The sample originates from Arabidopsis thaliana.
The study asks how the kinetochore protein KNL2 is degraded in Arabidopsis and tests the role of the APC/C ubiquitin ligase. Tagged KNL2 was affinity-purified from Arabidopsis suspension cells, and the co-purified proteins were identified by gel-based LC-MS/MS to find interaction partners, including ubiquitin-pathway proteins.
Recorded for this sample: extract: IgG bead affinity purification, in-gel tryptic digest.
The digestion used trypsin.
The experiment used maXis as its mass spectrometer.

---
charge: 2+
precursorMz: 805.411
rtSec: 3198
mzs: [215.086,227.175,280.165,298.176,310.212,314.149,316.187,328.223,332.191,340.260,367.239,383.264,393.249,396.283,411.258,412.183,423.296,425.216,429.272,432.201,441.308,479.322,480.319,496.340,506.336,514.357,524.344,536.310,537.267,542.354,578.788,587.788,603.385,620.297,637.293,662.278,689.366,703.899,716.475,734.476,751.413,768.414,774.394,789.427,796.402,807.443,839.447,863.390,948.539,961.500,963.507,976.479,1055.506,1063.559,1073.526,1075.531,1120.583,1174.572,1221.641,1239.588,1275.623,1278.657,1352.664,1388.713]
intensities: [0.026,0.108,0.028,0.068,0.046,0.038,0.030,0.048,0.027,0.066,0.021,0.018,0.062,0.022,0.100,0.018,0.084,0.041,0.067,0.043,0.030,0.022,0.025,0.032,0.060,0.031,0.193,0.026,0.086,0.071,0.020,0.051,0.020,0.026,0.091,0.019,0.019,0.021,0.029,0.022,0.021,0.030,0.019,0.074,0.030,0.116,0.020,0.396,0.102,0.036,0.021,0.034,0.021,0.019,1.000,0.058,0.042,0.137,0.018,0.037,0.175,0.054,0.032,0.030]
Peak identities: y4+ at 536.310 | y8+ at 948.539 | y9+ at 1063.559 | y10+ at 1120.583 | y11+ at 1221.641 | y12+ at 1278.657 | y13++ at 689.366 | b7+ at 662.278 | b2-H2O+ at 215.086 | b3-H2O+ at 314.149 | precursor-H2O++ at 796.402
Best hit: MTVGTGDPTLTFELK (90%)
Mods: none
Elemental formula: C71H116N16O24S
Theoretical neutral mass: 1608.8069 Da
Intensity explained: 9%
Bonds covered: 7 of 14
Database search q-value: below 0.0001